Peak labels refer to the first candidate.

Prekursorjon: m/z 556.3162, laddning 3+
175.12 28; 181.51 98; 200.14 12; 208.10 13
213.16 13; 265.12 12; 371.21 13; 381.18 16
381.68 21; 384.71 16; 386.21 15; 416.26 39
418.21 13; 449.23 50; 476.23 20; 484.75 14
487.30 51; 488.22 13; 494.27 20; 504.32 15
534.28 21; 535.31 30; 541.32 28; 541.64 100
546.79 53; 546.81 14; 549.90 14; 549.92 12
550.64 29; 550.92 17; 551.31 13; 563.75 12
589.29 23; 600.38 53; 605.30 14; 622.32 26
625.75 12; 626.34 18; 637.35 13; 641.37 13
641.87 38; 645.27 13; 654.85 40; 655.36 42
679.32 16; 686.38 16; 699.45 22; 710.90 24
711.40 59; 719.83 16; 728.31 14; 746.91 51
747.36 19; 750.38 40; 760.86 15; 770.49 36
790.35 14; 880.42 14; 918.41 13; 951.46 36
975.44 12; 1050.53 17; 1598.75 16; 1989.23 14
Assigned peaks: b13++ (711.40); y6 (600.38); b14++ (746.91); y5 (487.30); b7++ (449.23); b12++ isotope (655.36); b12++ (654.85); y4 (416.26); y8 (770.49); b8-NH3 (951.46); prec-NH3+++ (550.64); y1 (175.12); y13-NH3++ (710.90); y7 (699.45); b9++ (534.28); b8-NH3++ (476.23); b11++ (626.34); b9-NH3 (1050.53); b6++ (384.71); b3 (386.21); b8++ (484.75); b7-NH3 (880.42); y12++ (641.37); internal VL (213.16)
Top candidate: TQRPREEAVLAGLAR
Confidence in the match: 99%
Modified residues: none
Elemental formula: C70H123N25O22
Monoisotopic mass: 1665.9275 Da
Share of listed intensity explained: 45%
Cleavages seen: 10 of 14
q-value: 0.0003
Precursor neutral mass: 1665.927 Da
Order not shown by the fragments: T1-R3, P4-E6

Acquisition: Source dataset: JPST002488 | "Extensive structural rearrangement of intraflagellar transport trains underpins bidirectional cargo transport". The specimen is from Chlamydomonas reinhardtii. Experimental condition: strain: CC-4422 (dhc1b-3, mt+); genotype: dhc1b-3 temperature-sensitive dynein-2 heavy chain mutant; material: cilia; treatment: 34 °C for 10 hours, in situ DSSO cross-linking; medium: Tris-acetate-phosphate (TAP); extract: DSSO cross-linked peptides, size exclusion chromatography fraction; fraction: SEC B12. Protease for the digest: trypsin. Instrument | Orbitrap Eclipse.